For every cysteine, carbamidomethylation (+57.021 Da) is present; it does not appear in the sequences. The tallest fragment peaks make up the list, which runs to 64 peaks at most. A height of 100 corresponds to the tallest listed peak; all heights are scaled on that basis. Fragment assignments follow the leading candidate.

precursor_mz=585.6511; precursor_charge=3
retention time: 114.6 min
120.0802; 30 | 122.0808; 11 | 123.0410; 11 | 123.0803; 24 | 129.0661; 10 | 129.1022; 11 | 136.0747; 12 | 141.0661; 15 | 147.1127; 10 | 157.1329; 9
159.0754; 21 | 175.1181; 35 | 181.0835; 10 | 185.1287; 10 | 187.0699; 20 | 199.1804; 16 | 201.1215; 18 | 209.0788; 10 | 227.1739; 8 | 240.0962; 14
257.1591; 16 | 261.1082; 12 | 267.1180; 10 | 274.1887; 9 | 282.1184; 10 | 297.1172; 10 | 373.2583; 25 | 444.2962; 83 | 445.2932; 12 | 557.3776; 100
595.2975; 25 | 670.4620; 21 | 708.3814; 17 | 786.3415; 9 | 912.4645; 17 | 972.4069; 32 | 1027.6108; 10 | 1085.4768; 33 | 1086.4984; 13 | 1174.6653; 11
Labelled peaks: [(557.3776, "y5"), (444.2962, "y4"), (175.1181, "y1"), (1085.4768, "b10"), (972.4069, "b9"), (120.0802, "imm(F)"), (373.2583, "y3"), (670.4620, "y6"), (159.0754, "a2"), (187.0699, "b2"), (201.1215, "int(LS)"), (257.1591, "y2-NH3"), (199.1804, "int(LL-CO)"), (1174.6653, "y10"), (1027.6108, "y9"), (282.1184, "int(SGH)"), (185.1287, "int(LA)"), (157.1329, "int(LA-CO)"), (274.1887, "y2"), (227.1739, "int(LL)")]
Possible sequences:
#1 GELSGHFEDLLLAVVR (99%)
Chemical formula: C79H127N21O24 | Calculated monoisotopic mass: 1753.9363 Da | Mass error: -2.7 ppm | Explained intensity: 66% | Bond coverage: 10 of 15 | Organism: Rattus norvegicus

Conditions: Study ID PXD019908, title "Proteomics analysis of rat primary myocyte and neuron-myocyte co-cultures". Sample from Rattus norvegicus. Protease used: trypsin. Tandem mass spectra were obtained on Q Exactive.